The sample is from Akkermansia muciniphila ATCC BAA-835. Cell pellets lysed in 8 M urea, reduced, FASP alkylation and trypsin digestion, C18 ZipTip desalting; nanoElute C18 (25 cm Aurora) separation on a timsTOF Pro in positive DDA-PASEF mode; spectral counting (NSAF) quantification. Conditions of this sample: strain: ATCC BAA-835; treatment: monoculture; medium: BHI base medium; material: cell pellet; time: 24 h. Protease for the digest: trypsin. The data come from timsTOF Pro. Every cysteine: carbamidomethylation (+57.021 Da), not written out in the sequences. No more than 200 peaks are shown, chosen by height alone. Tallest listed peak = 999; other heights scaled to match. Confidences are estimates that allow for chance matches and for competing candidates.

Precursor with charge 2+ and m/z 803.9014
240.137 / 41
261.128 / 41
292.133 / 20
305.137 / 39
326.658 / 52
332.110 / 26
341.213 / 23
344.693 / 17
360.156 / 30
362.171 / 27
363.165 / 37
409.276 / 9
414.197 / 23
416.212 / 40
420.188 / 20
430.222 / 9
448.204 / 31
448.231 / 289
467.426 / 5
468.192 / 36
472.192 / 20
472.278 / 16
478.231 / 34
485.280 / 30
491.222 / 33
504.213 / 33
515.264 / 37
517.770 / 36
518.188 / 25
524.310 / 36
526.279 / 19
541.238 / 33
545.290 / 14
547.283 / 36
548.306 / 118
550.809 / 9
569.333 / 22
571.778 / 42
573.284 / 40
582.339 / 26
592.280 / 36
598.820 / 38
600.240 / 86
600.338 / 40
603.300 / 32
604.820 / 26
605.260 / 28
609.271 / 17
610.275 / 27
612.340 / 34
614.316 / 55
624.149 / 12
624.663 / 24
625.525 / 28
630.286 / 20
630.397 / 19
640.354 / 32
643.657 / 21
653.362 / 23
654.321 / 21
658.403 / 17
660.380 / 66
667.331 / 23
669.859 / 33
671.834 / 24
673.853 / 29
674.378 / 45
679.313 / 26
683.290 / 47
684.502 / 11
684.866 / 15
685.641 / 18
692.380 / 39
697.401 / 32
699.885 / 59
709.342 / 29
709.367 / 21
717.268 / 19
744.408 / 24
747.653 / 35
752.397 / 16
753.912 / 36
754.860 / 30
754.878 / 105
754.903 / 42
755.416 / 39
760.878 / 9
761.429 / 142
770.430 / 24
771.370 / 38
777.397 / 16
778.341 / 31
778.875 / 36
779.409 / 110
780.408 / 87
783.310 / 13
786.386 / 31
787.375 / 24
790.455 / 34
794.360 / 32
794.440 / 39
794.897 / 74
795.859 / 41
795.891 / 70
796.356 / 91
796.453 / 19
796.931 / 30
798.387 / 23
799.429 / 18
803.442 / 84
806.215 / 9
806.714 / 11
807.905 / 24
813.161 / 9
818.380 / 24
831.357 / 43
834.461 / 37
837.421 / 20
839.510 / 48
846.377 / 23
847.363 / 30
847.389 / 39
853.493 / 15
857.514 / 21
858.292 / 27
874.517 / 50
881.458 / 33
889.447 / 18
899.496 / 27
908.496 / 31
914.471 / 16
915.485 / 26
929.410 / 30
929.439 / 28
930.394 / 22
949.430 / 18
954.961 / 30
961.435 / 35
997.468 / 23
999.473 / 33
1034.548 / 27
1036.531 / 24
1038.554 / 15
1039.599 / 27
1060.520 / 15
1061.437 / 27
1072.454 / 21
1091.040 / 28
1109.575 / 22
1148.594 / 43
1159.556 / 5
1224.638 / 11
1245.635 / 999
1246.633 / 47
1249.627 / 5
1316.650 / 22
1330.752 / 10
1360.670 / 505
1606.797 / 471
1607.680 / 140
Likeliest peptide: VFDPNCLTIVW(ox)AR (likely)
Precursor neutral mass: 1605.788 Da
Assigned peaks: y10 = 1245.635 | y11 = 1360.670 | prec = 1606.797 | y3 = 448.231 | y6 = 761.429 | prec-18^2 = 794.897 | y5 = 660.380 | y10-18^2 = 614.316 | y7 = 874.517 | y10+i = 1246.633 | y9 = 1148.594 | y8^2 = 517.770 | FDP internal = 360.156 | b8-18 = 929.410 | b3 = 362.171 | y8 = 1034.548 | y11-18^2 = 671.834 | y6-17 = 744.408 | b7 = 846.377 | b8-17 = 930.394 | b9 = 1060.520 | y3-18 = 430.222